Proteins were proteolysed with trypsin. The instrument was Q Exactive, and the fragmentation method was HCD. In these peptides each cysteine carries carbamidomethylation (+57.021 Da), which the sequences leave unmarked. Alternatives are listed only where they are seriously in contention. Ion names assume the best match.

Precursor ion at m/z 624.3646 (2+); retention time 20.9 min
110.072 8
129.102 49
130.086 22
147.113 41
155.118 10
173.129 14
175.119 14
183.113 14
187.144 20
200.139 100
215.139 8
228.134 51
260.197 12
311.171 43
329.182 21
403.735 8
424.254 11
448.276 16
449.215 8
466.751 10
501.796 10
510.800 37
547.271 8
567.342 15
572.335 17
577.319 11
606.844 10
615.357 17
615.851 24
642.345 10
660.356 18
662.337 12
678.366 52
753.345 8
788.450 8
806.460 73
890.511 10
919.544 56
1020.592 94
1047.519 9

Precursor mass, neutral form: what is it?
1246.715 Da, found by subtracting 1.00728 from the m/z and multiplying the difference by 2.

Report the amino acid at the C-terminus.
Lysine, symbol K.

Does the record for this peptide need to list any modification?
Modifications to report: none.

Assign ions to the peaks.
129.102 y1-18
130.086 y1-17
147.113 y1
187.144 LT-28 internal
200.139 a2
215.139 LT internal
228.134 b2
260.197 y2
311.171 b3-18
329.182 b3
403.735 y7^2
424.254 b4-18
448.276 y4
501.796 y9-18^2
510.800 y9^2
567.342 y10^2
577.319 y5
615.357 parent-18^2
615.851 parent-17^2
660.356 y6-18
678.366 y6
788.450 y7-18
806.460 y7
919.544 y8
1020.592 y9

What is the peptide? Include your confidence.
1. NLTIKTESTLK [confident, 99%]

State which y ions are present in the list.
y1, y2, y4, y5, y6, y7, y8, y9 and y10.